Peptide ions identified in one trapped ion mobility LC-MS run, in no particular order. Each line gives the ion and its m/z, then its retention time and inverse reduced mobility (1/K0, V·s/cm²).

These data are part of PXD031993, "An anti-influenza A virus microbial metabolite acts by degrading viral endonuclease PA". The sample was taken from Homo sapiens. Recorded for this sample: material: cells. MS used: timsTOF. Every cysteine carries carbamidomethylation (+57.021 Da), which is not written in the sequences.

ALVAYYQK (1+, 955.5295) RT 24.9 min; 1/K0 = 1.158
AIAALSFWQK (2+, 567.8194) RT 63.7 min; 1/K0 = 0.892
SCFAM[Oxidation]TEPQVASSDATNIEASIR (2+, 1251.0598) RT 65.8 min; 1/K0 = 1.291
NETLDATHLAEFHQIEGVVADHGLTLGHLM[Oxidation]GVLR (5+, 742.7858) RT 75.8 min; 1/K0 = 0.990
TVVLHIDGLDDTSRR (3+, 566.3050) RT 37.5 min; 1/K0 = 0.869
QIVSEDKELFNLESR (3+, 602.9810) RT 46.0 min; 1/K0 = 0.897
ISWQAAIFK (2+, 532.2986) RT 60.8 min; 1/K0 = 0.852
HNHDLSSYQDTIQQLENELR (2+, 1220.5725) RT 67.4 min; 1/K0 = 1.277
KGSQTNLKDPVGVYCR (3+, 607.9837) RT 18.9 min; 1/K0 = 0.891
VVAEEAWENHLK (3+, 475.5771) RT 30.3 min; 1/K0 = 0.797
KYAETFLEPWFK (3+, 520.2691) RT 65.2 min; 1/K0 = 0.805
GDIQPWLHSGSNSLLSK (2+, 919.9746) RT 48.5 min; 1/K0 = 1.169
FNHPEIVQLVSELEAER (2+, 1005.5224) RT 76.8 min; 1/K0 = 1.185
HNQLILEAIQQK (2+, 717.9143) RT 39.5 min; 1/K0 = 1.027
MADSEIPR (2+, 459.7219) RT 16.0 min; 1/K0 = 0.810
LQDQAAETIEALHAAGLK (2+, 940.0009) RT 54.7 min; 1/K0 = 1.241
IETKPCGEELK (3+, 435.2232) RT 10.5 min; 1/K0 = 0.808
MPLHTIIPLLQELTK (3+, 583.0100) RT 82.5 min; 1/K0 = 0.815
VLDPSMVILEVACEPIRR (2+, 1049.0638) RT 80.1 min; 1/K0 = 1.322
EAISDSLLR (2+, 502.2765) RT 37.3 min; 1/K0 = 0.857
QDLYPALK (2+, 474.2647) RT 33.4 min; 1/K0 = 0.846
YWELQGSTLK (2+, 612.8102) RT 43.9 min; 1/K0 = 0.937
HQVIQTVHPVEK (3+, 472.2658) RT 10.2 min; 1/K0 = 0.810
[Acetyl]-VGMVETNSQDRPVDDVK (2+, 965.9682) RT 32.0 min; 1/K0 = 1.165
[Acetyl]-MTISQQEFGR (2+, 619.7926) RT 21.5 min; 1/K0 = 0.928
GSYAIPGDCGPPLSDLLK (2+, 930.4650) RT 71.7 min; 1/K0 = 1.193
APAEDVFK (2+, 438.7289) RT 22.2 min; 1/K0 = 0.822
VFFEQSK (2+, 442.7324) RT 24.9 min; 1/K0 = 0.799
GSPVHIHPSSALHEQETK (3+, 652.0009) RT 11.6 min; 1/K0 = 0.881
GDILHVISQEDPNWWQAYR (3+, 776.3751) RT 75.8 min; 1/K0 = 0.911
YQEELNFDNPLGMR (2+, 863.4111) RT 62.3 min; 1/K0 = 1.093
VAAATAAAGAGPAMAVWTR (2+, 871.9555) RT 52.1 min; 1/K0 = 1.111
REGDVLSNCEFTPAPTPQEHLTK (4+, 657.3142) RT 36.5 min; 1/K0 = 0.932
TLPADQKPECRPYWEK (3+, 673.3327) RT 22.0 min; 1/K0 = 0.941
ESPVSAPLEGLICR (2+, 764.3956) RT 63.3 min; 1/K0 = 0.986
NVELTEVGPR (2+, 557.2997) RT 29.7 min; 1/K0 = 0.869
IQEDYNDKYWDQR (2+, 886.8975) RT 26.1 min; 1/K0 = 1.109
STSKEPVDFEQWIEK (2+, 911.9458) RT 54.4 min; 1/K0 = 1.093
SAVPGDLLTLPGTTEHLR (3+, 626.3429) RT 60.1 min; 1/K0 = 0.972
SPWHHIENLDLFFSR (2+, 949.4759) RT 63.0 min; 1/K0 = 1.159
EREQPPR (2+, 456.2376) RT 6.4 min; 1/K0 = 0.795
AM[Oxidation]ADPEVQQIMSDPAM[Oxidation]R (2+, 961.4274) RT 40.6 min; 1/K0 = 1.144
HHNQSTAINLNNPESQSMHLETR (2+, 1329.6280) RT 26.3 min; 1/K0 = 1.349
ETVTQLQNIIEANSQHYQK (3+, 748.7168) RT 53.2 min; 1/K0 = 1.012
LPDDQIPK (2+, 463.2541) RT 21.6 min; 1/K0 = 0.824
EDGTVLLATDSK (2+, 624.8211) RT 29.8 min; 1/K0 = 0.937
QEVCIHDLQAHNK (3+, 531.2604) RT 13.8 min; 1/K0 = 0.810
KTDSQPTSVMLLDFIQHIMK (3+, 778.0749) RT 87.2 min; 1/K0 = 1.034
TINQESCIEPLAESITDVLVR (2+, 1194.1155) RT 84.8 min; 1/K0 = 1.285
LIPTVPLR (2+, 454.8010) RT 46.2 min; 1/K0 = 0.827
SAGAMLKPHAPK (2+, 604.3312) RT 8.8 min; 1/K0 = 0.941
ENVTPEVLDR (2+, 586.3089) RT 29.9 min; 1/K0 = 0.893
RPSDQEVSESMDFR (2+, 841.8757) RT 25.2 min; 1/K0 = 1.061
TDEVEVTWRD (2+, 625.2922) RT 34.9 min; 1/K0 = 0.925
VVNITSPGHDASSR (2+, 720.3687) RT 13.0 min; 1/K0 = 1.009
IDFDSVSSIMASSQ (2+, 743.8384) RT 72.5 min; 1/K0 = 1.016
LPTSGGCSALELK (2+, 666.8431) RT 35.3 min; 1/K0 = 0.993
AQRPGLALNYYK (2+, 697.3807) RT 29.7 min; 1/K0 = 1.006
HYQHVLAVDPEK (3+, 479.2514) RT 15.8 min; 1/K0 = 0.832
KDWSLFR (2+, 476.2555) RT 37.5 min; 1/K0 = 0.817
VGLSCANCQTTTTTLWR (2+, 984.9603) RT 46.6 min; 1/K0 = 1.160
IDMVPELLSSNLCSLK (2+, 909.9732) RT 79.4 min; 1/K0 = 1.148
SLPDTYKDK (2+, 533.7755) RT 9.8 min; 1/K0 = 0.891
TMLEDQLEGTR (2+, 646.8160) RT 33.2 min; 1/K0 = 0.937